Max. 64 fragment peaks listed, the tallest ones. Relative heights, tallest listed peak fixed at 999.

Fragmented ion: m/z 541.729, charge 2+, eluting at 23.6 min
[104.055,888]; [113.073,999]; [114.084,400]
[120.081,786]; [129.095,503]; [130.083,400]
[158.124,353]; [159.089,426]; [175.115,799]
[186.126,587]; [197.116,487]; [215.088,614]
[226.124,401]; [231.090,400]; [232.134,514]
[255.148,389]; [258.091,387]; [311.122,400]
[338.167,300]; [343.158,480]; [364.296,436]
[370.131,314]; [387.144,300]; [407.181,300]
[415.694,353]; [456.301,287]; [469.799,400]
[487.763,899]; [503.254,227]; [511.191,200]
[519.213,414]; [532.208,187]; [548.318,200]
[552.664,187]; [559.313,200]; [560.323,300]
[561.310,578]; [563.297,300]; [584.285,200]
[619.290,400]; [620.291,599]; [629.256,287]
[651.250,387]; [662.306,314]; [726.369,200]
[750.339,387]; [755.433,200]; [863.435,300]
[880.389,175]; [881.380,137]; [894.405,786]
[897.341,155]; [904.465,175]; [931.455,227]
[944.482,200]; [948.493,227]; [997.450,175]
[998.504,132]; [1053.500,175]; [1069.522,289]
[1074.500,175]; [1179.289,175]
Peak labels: 175.115 (y1) | 619.290 (y6) | 750.339 (y7) | 894.405 (y9) | 104.055 (immonium M)
Top candidate: GMGSMGAMQGR
Certainty: fairly confident, 90%
Next best: n/a
Monoisotopic mass: 1081.4467 Da; Share of listed intensity explained: 14%; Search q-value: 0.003; Source protein: Inosine-5'-monophosphate dehydrogenase (guaB, Q8NSR5); Position in protein: 399-409; Taxon: Corynebacterium glutamicum; Measured neutral mass: 1081.443 Da; Order not shown by the fragments: G1-M2, G3-S4, G6-G10

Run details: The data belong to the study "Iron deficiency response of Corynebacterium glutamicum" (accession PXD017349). organism=Corynebacterium glutamicum ATCC 13032. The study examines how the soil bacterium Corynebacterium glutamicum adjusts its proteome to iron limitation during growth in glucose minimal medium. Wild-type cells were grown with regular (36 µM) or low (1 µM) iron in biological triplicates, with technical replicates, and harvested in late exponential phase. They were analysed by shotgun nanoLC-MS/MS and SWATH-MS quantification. Digested with trypsin. Acquisition instrument: TripleTOF 6600.